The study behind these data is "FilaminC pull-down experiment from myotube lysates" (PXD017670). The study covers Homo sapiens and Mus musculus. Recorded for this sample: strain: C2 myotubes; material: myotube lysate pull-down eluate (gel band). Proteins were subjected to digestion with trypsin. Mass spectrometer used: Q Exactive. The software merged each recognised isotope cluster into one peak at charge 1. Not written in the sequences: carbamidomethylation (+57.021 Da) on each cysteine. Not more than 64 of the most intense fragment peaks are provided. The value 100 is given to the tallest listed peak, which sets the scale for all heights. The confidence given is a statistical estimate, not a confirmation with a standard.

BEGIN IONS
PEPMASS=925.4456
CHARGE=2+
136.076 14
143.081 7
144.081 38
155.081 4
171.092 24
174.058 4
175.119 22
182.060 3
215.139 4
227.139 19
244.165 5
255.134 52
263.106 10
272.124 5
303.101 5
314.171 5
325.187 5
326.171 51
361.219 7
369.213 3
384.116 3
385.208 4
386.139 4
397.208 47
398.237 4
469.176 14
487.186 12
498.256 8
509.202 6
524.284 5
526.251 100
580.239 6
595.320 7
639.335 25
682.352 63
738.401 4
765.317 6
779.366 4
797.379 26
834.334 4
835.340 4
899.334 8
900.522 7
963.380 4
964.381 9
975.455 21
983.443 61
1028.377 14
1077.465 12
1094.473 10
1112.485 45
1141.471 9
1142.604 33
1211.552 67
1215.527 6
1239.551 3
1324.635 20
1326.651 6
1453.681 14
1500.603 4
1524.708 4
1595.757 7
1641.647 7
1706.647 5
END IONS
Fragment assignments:
y1 175.119
y3 361.219
y4 524.284
y5 595.320
y6 682.352
y7 797.379
y9 983.443
y10 1112.485
y11 1211.552
y12 1324.635
y13 1453.681
y14 1524.708
y15 1595.757
b2 255.134
b3 326.171
b4 397.208
b5 526.251
b6 639.335
b7 738.401
y7-H2O 779.366
y10-H2O 1094.473
a2 227.139
a4 369.213
a5 498.256
AA internal 143.081
EAA internal 272.124
AEI internal 314.171
AAEI internal 385.208
immonium Y 136.076
Candidate sequences: {"(+26)-VEAAEIVEGEDSAYSVR": 0.90}
PTMs: an acetaldehyde adduct on the N-terminus
Mass error: +1.4 ppm
Explained intensity: 70%
Bond coverage: 13 of 16
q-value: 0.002
Protein's organism: Homo sapiens
Measured neutral mass: 1848.877 Da
Order not shown by the fragments: V1-E2, G9-E10, S15-V16